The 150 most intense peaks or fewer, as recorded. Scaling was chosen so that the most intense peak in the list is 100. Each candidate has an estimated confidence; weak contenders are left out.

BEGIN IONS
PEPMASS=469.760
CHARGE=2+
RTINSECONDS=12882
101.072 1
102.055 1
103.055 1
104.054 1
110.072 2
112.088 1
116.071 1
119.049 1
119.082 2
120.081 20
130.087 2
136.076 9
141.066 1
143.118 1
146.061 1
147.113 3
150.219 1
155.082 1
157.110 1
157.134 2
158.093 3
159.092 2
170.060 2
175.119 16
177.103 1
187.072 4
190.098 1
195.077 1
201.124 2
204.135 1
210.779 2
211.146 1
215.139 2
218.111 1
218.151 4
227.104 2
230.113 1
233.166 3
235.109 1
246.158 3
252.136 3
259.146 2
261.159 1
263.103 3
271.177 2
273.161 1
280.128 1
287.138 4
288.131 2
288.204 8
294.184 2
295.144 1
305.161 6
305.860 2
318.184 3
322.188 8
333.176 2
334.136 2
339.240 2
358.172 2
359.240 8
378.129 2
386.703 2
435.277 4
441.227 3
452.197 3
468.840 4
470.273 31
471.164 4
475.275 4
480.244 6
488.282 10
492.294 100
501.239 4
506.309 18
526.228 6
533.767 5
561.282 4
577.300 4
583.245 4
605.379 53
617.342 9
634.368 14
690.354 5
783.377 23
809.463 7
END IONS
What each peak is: {"175.119": "y1", "322.188": "y2", "435.277": "y3", "492.294": "y4", "605.379": "y5", "809.463": "y7", "187.072": "b2", "334.136": "b3", "157.110": "y1-H2O", "158.093": "y1-NH3", "305.161": "y2-NH3", "102.055": "a1", "233.166": "internal-FL-CO", "261.159": "internal-FL", "318.184": "internal-GFL", "112.088": "imm R-NH3", "120.081": "imm F"}
Putative peptide: EGFLGLFR (confident)
Mods: none; Formula: C45H67N11O11; Cleavages seen: 7 of 7; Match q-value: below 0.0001; Order taken from the database: none

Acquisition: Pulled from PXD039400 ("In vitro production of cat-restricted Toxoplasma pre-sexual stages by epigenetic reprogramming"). The study covers Homo sapiens and Toxoplasma gondii RH. Sample conditions: strain: RH AP2XII-1 mAID / AP2XI-2 mAID; material: infected human foreskin fibroblast cells; genotype: AP2XII-1 and AP2XI-2 conditional double knockdown (auxin-inducible degron); treatment: indole-3-acetic acid (AP2 depletion); time: 48 h; medium: DMEM with 10% fetal bovine serum. Digestion: trypsin. Instrument = Q Exactive HF.